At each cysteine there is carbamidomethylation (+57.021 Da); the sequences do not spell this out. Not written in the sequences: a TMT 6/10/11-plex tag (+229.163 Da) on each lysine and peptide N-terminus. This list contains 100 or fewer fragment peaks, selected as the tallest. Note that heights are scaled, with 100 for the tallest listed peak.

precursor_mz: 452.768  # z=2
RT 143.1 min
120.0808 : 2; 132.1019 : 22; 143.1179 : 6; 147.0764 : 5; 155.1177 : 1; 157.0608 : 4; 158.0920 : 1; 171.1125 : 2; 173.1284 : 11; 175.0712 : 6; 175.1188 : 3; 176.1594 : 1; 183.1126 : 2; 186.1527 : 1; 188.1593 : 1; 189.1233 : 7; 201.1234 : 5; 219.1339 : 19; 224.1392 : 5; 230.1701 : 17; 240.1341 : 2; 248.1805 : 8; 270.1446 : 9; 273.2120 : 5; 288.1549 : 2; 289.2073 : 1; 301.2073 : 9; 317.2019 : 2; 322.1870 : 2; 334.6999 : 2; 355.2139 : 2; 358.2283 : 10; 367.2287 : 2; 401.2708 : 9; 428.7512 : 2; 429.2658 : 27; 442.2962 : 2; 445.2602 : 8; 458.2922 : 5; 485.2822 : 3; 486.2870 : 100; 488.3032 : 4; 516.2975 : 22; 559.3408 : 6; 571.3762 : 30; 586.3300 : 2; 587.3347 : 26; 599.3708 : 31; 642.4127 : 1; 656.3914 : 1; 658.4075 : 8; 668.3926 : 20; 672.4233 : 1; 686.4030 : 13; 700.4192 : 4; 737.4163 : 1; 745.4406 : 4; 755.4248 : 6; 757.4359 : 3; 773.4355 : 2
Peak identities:
| m/z | ion |
|---|---|
| 132.1019 | y(1) +L |
| 219.1339 | y(2) +S |
| 301.2073 | b(1) +A |
| 358.2283 | b(2) +G |
| 429.2658 | b(3) +A |
| 486.2870 | b(4) +G |
| 599.3708 | b(5) +L |
| 686.4030 | b(6) +S |
| 773.4355 | b(7) +S |
| 201.1234 | y(2)-18 |
| 288.1549 | y(3)-18 |
| 668.3926 | b(6)-18 |
| 755.4248 | b(7)-18 |
| 273.2120 | a(1) |
| 401.2708 | a(3) |
| 458.2922 | a(4) |
| 571.3762 | a(5) |
| 658.4075 | a(6) |
| 745.4406 | a(7) |
| 143.1179 | int GL-28 |
| 147.0764 | int SS-28 |
| 157.0608 | int SS-18 |
| 171.1125 | int GL |
| 175.0712 | int SS |
| 230.1701 | intact tag |
Sequences that fit:
1. AGAGLSSL | 99%
PTMs: only the fixed ones
Formula: C36[13C]4H70N9[15N]O13
Intensity explained: 71%
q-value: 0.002
Protein match: Putative hydrolase DDAH2 (DDAH2, O95865)
Protein positions: 268-275
Protein's organism: Homo sapiens
Cleavage: one end was not made by the enzyme
Residues whose order the peaks leave open: none

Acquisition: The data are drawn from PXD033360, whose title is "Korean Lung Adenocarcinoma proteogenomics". Derived from Homo sapiens. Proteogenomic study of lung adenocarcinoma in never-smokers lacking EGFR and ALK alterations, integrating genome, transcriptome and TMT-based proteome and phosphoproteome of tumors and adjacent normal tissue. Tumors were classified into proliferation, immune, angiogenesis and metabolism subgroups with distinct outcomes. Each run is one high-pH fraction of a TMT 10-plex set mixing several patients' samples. The sample: material: lung tissue; clinical group: never-smoker lung adenocarcinoma without EGFR or ALK alteration; extract: tryptic peptides, high-pH reversed-phase fraction, global proteome; fraction: 15. Enzymatic digestion was performed using trypsin. Instrument = Q Exactive; fragmentation = HCD.